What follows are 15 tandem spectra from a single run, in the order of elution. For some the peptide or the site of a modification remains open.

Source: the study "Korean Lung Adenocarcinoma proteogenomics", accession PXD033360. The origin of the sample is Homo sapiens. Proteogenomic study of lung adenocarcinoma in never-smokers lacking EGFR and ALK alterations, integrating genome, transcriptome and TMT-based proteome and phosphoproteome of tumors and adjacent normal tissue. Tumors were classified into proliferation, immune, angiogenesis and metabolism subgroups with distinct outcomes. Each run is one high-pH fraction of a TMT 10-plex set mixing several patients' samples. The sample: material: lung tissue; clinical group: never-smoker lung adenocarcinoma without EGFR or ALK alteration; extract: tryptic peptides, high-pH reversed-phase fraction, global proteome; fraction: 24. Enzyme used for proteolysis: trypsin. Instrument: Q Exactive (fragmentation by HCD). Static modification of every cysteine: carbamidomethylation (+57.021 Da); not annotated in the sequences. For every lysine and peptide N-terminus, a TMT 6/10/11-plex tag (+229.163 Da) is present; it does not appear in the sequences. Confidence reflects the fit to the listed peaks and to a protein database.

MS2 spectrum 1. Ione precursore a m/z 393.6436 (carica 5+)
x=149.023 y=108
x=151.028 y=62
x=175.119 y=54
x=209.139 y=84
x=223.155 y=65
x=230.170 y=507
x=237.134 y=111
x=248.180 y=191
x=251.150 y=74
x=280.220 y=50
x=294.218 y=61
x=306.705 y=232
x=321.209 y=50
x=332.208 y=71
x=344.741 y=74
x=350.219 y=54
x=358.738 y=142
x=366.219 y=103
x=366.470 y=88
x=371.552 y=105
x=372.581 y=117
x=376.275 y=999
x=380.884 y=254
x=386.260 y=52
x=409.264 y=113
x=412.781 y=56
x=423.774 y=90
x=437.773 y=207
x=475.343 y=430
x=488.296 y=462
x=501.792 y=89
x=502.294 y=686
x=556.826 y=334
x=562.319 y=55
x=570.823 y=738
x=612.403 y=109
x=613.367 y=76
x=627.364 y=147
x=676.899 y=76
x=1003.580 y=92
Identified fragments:
y1 +K 376.28
y2 +V 475.34
y3 +H 612.40
y3++ 306.71
y5++ +LV 412.78
y6+++ +H 321.21
b1++ +K 294.22
b2++ +E 358.74
b3++ +T 409.26
b4++ +G 437.77
b5 +E 1003.58
b5++ 502.29
b6++ +H 570.82
b6+++ 380.88
b7++ +L 627.36
b8++ +V 676.90
int(VH-CO) 209.14
int(HL-CO) 223.16
int(VH) 237.13
int(HL) 251.15
int(HLV) 350.22
tag ion 230.17
Rank 1: KETGEHLVHVK - 99%

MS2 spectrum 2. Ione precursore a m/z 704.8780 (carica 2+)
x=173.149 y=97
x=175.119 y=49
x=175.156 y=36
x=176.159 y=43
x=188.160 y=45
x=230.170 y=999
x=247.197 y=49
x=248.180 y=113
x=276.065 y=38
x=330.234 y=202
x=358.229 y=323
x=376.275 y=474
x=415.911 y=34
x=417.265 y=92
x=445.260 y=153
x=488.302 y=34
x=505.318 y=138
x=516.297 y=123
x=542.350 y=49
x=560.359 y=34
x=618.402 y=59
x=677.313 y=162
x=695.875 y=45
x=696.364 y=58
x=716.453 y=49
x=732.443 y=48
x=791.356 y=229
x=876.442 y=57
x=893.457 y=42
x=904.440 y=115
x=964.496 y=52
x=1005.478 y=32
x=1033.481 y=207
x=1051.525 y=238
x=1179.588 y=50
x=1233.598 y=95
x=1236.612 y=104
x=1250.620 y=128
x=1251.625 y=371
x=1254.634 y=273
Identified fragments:
y1 +K 376.28
y2 +E 505.32
y3 +L 618.40
y5 +CN[Deamidated] 893.46
y6 +A 964.50
y7 +S 1051.53
b1 +Q 358.23
b2 +S 445.26
b3 +A 516.30
b5 +CN[Deamidated] 791.36
b6 +L 904.44
b7 +E 1033.48
a1 330.23
a2 417.27
a3 488.30
a6 876.44
precursor-H2O++ 695.88
precursor-NH3++ 696.36
int(CN[Deamidated]) 276.07
tag ion 230.17
Rank 1: QSACN[Deamidated]LEK - 98%

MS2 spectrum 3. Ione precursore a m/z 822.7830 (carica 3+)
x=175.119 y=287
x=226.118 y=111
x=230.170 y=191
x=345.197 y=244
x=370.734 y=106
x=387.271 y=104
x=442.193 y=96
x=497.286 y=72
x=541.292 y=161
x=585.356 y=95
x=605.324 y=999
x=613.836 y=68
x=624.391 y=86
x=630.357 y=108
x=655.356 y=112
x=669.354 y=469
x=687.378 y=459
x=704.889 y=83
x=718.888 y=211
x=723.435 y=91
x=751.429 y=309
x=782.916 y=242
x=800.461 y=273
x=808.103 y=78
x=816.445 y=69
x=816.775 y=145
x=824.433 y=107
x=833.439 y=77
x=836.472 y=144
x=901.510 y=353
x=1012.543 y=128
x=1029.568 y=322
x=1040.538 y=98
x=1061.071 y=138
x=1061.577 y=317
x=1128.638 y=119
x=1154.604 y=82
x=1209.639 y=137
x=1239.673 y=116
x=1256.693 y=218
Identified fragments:
y1 +R 175.12
y3 +VL 387.27
y6 +GGE 630.36
y7 +G 687.38
y8 +L 800.46
y9 +T 901.51
y10 +Q 1029.57
y11 +V 1128.64
y12 +Q 1256.69
y20++ 1061.07
b1 +D 345.20
b7++ 497.29
b9 +TD 1209.64
b9++ 605.32
b10++ +Q 669.35
b11++ +V 718.89
b12++ +Q 782.92
b13++ +T 833.44
y10-NH3 1012.54
y12-NH3 1239.67
b3-NH3 541.29
b5-NH3 751.43
b13-H2O++ 824.43
precursor-H2O+++ 816.45
precursor-NH3+++ 816.78
int(PQ) 226.12
int(PQTD) 442.19
tag ion 230.17
y20++ isotope 1061.58
Rank 1: DGRPLPQTDQVQTLGGGEVLR picked at isotope +1 - 99%

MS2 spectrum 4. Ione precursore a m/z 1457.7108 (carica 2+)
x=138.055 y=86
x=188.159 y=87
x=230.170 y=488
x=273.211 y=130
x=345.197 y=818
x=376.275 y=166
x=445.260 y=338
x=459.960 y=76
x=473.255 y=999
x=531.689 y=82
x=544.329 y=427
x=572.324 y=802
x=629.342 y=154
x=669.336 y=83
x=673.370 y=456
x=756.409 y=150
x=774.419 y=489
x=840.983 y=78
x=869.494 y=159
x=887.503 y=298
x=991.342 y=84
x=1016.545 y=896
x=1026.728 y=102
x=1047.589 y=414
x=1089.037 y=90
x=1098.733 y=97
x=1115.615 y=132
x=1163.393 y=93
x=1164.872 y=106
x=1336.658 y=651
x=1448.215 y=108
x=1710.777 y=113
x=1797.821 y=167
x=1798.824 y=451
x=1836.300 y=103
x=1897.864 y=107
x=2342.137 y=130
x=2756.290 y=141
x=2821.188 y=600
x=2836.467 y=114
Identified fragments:
y1 +K 376.28
y8 1047.59
y10 +CE 1336.66
y13 +VCD 1710.78
y14 +S 1797.82
b1 +D 345.20
b2 +Q 473.26
b3 +V 572.32
b4 +T 673.37
b5 +T 774.42
b6 +L 887.50
b7 +E 1016.55
b8 +V 1115.62
b5-H2O 756.41
b6-H2O 869.49
a2 445.26
a3 544.33
precursor-NH3++ 1448.22
tag ion 230.17
y14 isotope 1798.82
Rank 1: DQVTTLEVSVCDCEGAAGVCRK picked at isotope +2 - 90%

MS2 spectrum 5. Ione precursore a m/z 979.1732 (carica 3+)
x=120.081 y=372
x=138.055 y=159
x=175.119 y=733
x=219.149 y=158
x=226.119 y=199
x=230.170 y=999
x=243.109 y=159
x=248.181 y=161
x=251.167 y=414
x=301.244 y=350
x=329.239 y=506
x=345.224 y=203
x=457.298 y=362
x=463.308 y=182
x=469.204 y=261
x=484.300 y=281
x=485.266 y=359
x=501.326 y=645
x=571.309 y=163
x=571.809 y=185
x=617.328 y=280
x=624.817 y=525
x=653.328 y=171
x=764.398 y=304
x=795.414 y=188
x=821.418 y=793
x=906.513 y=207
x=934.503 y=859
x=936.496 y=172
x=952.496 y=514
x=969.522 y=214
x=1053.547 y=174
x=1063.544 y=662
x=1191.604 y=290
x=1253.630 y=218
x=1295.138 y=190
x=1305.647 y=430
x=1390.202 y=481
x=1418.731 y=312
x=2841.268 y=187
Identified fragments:
y1 +R 175.12
y4 +IGR 501.33
y4++ 251.17
y8 969.52
y8++ 485.27
y10++ +AT 571.31
y17++ 936.50
b1 +V 329.24
b2 +Q 457.30
b3 +C 617.33
b4 +F 764.40
b5 +G 821.42
b6 +L 934.50
b7 +E 1063.54
b8 +Q 1191.60
b10 +GG 1305.65
b11 +L 1418.73
y4-NH3 484.30
y8-NH3 952.50
y9-NH3 1053.55
y11-NH3 1253.63
y23-NH3++ 1295.14
a1 301.24
a6 906.51
int(PQ) 226.12
int(QGG) 243.11
int(PQQD) 469.20
imm. F 120.08
tag ion 230.17
y10++ isotope 571.81
Rank 1: VQCFGLEQGGLFVEATPQQDIGRR picked at isotope +1 - 99%

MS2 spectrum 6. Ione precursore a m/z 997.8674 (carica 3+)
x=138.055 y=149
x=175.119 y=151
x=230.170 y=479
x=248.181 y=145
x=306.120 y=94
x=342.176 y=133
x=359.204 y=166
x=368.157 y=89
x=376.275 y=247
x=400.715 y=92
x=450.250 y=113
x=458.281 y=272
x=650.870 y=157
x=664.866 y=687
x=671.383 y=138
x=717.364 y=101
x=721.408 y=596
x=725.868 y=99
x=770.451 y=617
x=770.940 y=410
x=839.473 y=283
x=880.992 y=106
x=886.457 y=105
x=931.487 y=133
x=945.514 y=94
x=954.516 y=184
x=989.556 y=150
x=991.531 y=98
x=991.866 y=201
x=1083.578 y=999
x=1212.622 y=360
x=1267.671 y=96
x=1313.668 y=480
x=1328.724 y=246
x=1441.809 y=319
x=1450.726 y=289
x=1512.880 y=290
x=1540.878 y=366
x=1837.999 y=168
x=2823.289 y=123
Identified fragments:
y1 +R 175.12
y3 +PS 359.20
y6 +AQL 671.38
y7 +V 770.45
y10 +PTD 1083.58
y11 +E 1212.62
y12 +T 1313.67
y13 +H 1450.73
y13++ 725.87
b2 +LD 458.28
b9 1328.72
b9++ 664.87
b10 +L 1441.81
b10++ 721.41
b11 +V 1540.88
b11++ 770.94
b12++ +H 839.47
b14++ +TE 954.52
y3-NH3 342.18
b13-H2O++ 880.99
b14-H2O++ 945.51
a11 1512.88
precursor-H2O+++ 991.53
precursor-NH3+++ 991.87
int(HTE) 368.16
tag ion 230.17
Rank 1: LDLERETIELVHTEPTDVAQLPSR picked at isotope +1 - 90%

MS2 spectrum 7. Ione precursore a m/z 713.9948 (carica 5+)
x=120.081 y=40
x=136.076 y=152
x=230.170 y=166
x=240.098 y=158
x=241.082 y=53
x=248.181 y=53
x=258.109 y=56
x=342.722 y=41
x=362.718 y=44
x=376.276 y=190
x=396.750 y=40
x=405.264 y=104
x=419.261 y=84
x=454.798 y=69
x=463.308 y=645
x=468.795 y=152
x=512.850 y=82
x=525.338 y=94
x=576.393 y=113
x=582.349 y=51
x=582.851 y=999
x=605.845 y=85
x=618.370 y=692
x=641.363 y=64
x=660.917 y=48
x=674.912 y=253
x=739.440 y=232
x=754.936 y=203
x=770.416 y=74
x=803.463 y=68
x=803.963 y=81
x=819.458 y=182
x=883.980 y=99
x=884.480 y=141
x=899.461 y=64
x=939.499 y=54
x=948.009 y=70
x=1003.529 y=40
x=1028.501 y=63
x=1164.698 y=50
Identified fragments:
y1 +K 376.28
y2 +S 463.31
y3 +I 576.39
y11++ 754.94
y12++ +E 819.46
y13++ +E 883.98
y14++ +Q 948.01
y14-NH3++ 939.50
y15-NH3++ 1003.53
b5-H2O 770.42
b6-NH3 884.48
b9-CH4SO 1164.70
b9-H2O++ 605.85
b10-H2O++ 641.36
imm. Y 136.08
tag ion 230.17
Rank 1: RTPM[Oxidation]GIVLDALEQQEEGINRLTDYISK picked at isotope +2 - 65%; or RTP[Oxidation]MGIVLDALEQQEEGINRLTDYISK picked at isotope +2 - 20%

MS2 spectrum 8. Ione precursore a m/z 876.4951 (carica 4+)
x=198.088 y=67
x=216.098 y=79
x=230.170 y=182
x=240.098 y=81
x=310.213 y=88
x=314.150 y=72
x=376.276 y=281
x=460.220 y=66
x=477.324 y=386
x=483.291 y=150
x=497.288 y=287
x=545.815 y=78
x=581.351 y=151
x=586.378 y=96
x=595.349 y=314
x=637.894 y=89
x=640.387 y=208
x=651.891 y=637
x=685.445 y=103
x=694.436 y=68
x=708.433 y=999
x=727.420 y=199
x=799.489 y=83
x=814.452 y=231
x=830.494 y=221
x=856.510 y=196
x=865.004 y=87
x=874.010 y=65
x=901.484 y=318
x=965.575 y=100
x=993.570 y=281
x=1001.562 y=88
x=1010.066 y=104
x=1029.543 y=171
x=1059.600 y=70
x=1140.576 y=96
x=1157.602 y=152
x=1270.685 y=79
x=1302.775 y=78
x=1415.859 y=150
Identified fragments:
y1 +K 376.28
y2 +T 477.32
y3 +Y 640.39
y4 +S 727.42
y5 +S 814.45
y6 +S 901.48
y7 +Q 1029.54
y8 +Q 1157.60
y9 +I 1270.69
b4 586.38
b5 +V 685.45
b6 +N 799.49
b7 +G 856.51
b8 +H 993.57
b8++ 497.29
b9++ +P 545.82
b10++ +V 595.35
b11 +L 1302.78
b11++ 651.89
b12 +L 1415.86
b12++ 708.43
b14++ +PF 830.49
b15++ +S 874.01
b18++ +QSG 1010.07
b19++ +V 1059.60
y8-NH3 1140.58
b15-H2O++ 865.00
a8 965.58
int(SQ-H2O) 198.09
int(SQ) 216.10
int(PVL) 310.21
int(PFSQ) 460.22
int(LIQQ) 483.29
tag ion 230.17
Rank 1: GSVLVNGHPVLLPFSQSGVLIQQSSSYTK picked at isotope +2 - 99%

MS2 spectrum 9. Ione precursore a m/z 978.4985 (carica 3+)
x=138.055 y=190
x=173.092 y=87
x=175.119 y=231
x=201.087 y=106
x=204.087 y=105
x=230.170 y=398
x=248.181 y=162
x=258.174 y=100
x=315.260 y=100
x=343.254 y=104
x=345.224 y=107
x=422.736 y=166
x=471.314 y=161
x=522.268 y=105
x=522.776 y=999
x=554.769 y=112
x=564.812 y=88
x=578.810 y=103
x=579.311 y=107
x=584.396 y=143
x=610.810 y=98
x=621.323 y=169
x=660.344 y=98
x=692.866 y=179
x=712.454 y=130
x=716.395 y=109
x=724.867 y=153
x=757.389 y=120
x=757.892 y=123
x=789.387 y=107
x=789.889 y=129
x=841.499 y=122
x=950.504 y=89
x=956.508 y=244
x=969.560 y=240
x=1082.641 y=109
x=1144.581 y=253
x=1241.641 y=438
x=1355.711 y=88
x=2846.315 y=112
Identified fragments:
y1 +R 175.12
y3 +GL 345.22
y6 +LEE 716.40
y10 1144.58
y11 +P 1241.64
y11++ 621.32
b7++ 610.81
b8++ +V 660.34
b9++ +E 724.87
b10++ +E 789.39
tag ion 230.17
b10++ isotope 789.89
Rank 1: RWM[Oxidation]EVCLVEELPPTTELEEGLR picked at isotope +2 - 85%; or RW[Oxidation]MEVCLVEELPPTTELEEGLR picked at isotope +2 - 5%

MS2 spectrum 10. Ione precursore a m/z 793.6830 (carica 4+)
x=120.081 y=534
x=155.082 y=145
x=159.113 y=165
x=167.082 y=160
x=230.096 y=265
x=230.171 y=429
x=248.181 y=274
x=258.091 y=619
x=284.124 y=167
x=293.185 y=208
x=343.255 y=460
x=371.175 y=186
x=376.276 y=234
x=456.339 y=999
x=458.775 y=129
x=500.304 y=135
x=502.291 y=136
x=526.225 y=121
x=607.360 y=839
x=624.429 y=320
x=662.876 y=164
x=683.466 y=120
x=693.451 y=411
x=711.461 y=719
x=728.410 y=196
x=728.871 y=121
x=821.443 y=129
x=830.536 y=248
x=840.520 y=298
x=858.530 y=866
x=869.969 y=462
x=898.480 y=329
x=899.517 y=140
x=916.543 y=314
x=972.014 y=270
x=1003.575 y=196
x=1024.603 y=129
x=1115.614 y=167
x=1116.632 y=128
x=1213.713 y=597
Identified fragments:
y1 +K 376.28
y6 916.54
y6++ 458.78
y7 +S 1003.58
y7++ 502.29
y9 +PL 1213.71
y9++ 607.36
y11++ +NQ 728.41
y13++ +GE 821.44
y14++ +P 869.97
y15++ +G 898.48
y16++ +F 972.01
b1 +L 343.26
b2 +L 456.34
b4 +PA 624.43
b5 +S 711.46
b6 +F 858.53
b8 +PC 1115.61
y6-NH3 899.52
y10-NH3++ 662.88
b5-H2O 693.45
b6-H2O 840.52
a5 683.47
a6 830.54
int(GP) 155.08
int(PC-CO) 230.10
int(PC) 258.09
int(PGE) 284.12
int(PCI) 371.18
int(PGENQ) 526.23
imm. F 120.08
tag ion 230.17
Rank 1: LLPASFPCIFGPGENQPLSPEASRK picked at isotope +1 - 99%

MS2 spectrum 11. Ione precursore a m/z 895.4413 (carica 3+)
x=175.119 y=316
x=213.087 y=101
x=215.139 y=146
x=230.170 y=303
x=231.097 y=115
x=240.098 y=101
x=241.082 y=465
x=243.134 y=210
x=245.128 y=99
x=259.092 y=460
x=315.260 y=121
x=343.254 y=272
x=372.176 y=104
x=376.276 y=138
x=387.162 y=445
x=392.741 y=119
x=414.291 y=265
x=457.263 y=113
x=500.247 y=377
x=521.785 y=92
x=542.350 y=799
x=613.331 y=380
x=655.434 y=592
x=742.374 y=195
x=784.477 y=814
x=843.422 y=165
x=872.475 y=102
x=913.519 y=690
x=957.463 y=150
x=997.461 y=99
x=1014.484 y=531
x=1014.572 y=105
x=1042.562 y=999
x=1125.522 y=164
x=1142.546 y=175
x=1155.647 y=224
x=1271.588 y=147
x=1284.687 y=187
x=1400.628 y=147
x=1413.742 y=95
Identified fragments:
y1 +R 175.12
y3 +N[Ammonia-loss]D 387.16
y4 +I 500.25
y5 +L 613.33
y6 +E 742.37
y7 +T 843.42
y8 +N 957.46
y9 +G 1014.48
y10 +Q 1142.55
y11 +E 1271.59
y12 +E 1400.63
b1 +I 343.25
b2 +A 414.29
b3 +Q 542.35
b4 +L 655.43
b5 +E 784.48
b6 +E 913.52
b7 +E 1042.56
b8 +L 1155.65
b9 +E 1284.69
b10 +E 1413.74
y9-NH3 997.46
y10-NH3 1125.52
a1 315.26
a7 1014.57
int(TE-H2O) 213.09
int(LE-CO) 215.14
int(TE) 231.10
int(EE-H2O) 241.08
int(LE) 243.13
int(EE) 259.09
int(LEE) 372.18
int(TELI) 457.26
tag ion 230.17
Rank 1: IAQLEEELEEEQGNTELIN[Ammonia-loss]DR - 75%

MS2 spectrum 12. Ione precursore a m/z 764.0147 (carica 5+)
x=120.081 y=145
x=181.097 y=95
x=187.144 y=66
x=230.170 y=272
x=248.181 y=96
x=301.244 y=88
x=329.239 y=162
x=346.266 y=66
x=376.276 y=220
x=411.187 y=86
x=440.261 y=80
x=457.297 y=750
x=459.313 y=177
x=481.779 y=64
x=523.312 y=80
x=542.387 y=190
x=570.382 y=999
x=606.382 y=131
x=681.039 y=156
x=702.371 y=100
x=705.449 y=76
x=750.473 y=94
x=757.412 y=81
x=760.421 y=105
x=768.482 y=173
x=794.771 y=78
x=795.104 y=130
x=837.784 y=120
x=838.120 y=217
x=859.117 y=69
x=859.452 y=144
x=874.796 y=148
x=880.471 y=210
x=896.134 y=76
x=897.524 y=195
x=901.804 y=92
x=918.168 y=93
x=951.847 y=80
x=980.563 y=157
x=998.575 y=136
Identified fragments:
y1 +K 376.28
y2 +M[Oxidation] 523.31
y15+++ 702.37
y19+++ 859.12
y20+++ +Q 901.80
b1 +V 329.24
b2 +Q 457.30
b3 +L 570.38
b5 +PT 768.48
b6 +E 897.52
b7 +T 998.58
y2-CH4SO 459.31
y3-CH4SO 606.38
y4-CH4SO 705.45
b5-H2O 750.47
a1 301.24
a3 542.39
imm. F 120.08
tag ion 230.17
y19+++ isotope 859.45
Rank 1: VQLPTETLQELLDLHRDSEREAIEVFM[Oxidation]K picked at isotope +2 - 60%; or VQLPTETLQ[Deamidated]ELLDLHRDSEREAIEVFM[Oxidation]K picked at isotope +1 - 25%

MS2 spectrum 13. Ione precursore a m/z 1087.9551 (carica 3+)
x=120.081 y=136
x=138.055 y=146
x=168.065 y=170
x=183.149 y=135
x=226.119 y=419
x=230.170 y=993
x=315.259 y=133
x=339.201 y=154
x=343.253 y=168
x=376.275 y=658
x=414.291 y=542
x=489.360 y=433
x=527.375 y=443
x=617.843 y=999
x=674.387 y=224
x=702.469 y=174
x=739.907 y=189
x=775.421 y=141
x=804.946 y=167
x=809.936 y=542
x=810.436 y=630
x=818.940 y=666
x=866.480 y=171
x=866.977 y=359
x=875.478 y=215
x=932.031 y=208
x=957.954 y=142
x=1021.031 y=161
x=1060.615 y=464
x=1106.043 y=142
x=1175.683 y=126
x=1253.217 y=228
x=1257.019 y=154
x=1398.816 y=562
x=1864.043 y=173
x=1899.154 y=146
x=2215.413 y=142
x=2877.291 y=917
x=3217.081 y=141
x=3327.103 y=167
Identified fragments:
y1 +K 376.28
y2 +L 489.36
y4 +NV 702.47
y8 1060.62
y11 +PQL 1398.82
b7++ 617.84
b8++ +L 674.39
b9++ +M 739.91
b10++ +A 775.42
b11++ +S 818.94
b12++ +L 875.48
b13++ +L 932.03
b11-H2O++ 809.94
b11-NH3++ 810.44
b12-H2O++ 866.48
b12-NH3++ 866.98
int(PQ) 226.12
int(LPQ) 339.20
imm. F 120.08
tag ion 230.17
Rank 1: SNFSKPDLMASLLPQLTGAENVLK picked at isotope +1 - 90%

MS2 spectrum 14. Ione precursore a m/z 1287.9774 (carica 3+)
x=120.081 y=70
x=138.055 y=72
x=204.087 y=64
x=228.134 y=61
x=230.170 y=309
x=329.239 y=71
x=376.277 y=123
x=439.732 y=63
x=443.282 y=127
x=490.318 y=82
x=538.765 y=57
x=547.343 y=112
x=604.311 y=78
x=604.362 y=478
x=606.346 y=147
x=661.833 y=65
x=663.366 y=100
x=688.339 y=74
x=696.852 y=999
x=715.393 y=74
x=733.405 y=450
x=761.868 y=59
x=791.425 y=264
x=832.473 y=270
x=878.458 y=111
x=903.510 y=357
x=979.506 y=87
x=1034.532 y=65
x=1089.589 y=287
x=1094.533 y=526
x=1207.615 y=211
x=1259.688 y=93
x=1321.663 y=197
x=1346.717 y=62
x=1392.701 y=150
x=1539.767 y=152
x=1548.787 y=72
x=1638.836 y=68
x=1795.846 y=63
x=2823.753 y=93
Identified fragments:
y1 +K 376.28
y2 +N 490.32
y3 +G 547.34
y4 +G 604.36
y5 +E 733.41
y6 +V 832.47
y7 +A 903.51
y8 +W 1089.59
y10 +GL 1259.69
y11 +S 1346.72
y13 +SD 1548.79
y15 +SC 1795.85
b1 +V 329.24
b2 +N 443.28
b3 +Y 606.35
b4 +G 663.37
b5 +Q 791.43
b6 +S 878.46
b7 +T 979.51
b8 +D 1094.53
b9 +I 1207.62
b10 +N 1321.66
b11 +A 1392.70
b12 +F 1539.77
b13 +V 1638.84
y5-H2O 715.39
int(IN) 228.13
imm. F 120.08
tag ion 230.17
Rank 1: VNYGQSTDINAFVGAVSLSCSDSGLWAVEGGNK picked at isotope +1 - 99%

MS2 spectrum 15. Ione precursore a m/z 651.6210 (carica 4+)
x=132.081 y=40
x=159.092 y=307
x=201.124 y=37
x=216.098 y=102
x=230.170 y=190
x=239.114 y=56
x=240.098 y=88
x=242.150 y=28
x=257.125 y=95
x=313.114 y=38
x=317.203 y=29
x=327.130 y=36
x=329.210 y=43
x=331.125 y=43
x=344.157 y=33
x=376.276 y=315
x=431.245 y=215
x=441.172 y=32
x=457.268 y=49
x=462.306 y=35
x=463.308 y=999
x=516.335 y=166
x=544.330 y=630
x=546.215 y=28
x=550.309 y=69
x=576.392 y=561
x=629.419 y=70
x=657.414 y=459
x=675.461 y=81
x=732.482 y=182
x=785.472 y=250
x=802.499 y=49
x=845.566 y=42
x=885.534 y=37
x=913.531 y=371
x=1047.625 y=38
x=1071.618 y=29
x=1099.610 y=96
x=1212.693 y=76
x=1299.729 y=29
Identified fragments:
y1 +K 376.28
y2 +S 463.31
y3 +I 576.39
y4 +V 675.46
y5 +G 732.48
y6 +L 845.57
y8 +SD 1047.63
b1 +S 317.20
b2 +N 431.25
b3 +L 544.33
b4 +I 657.41
b5 +Q 785.47
b6 +Q 913.53
b7 +W 1099.61
b8 +L 1212.69
b9 +S 1299.73
a3 516.34
a4 629.42
a6 885.53
a7 1071.62
int(LS) 201.12
int(SQ) 216.10
int(IQ) 242.15
int(QQ) 257.13
int(QSD-H2O) 313.11
int(QSD) 331.13
int(SQQ) 344.16
imm. W 159.09
tag ion 230.17
Rank 1: SNLIQQWLSQQSDLGVISK picked at isotope +1 - 98%